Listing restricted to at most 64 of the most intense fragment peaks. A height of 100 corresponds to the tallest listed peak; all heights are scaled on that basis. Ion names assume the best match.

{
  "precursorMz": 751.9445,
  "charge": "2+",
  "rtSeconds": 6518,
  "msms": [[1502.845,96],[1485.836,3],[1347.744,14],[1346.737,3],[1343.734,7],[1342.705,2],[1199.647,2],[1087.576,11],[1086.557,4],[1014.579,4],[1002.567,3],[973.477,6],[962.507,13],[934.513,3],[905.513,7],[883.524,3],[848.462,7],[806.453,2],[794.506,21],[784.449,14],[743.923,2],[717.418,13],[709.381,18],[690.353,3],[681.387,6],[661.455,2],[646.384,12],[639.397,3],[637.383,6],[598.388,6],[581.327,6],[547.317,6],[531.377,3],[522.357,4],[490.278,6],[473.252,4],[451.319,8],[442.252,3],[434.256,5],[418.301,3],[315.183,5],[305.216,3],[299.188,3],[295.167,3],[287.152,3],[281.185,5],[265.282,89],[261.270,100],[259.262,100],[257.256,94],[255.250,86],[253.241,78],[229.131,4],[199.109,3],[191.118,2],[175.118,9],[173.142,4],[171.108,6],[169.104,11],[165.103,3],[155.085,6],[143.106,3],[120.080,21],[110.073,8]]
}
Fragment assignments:
120.080 → immonium F
305.216 → intact tag
434.256 → b1+
451.319 → y1+
581.327 → b2+
598.388 → y2+
681.387 → a3+
709.381 → b3+
794.506 → y4+
905.513 → b5+
Sequences that fit: {"(+304.21)-EFQPVFK(+304.21)": "probable"}
Elemental formula: C60[13C]14H113N11[15N]4O17
Calculated mass: 1501.8790 Da
Error: -3.0 ppm
Order not shown by the fragments: P4-V5
Another precursor seems to contribute: (+304.21)-ILGPEAEPAFR [z=2] - y1+ 175.118, y4+ 490.278, y6+ 690.353, y9+ 973.477, b7+ 1014.579, y10+ 1086.557

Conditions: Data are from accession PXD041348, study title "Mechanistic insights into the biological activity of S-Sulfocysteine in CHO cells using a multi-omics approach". Sample origin: Cricetulus griseus. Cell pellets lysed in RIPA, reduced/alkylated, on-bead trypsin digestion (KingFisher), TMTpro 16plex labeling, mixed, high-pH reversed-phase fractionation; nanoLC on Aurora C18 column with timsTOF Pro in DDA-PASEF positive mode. Sample details: run type: fraction series; strain: CHO-K1 GS; material: cells; extract: tryptic peptides, high pH reversed-phase fraction; fraction: fraction 3. The proteins underwent trypsin digestion. These spectra were measured on timsTOF Pro.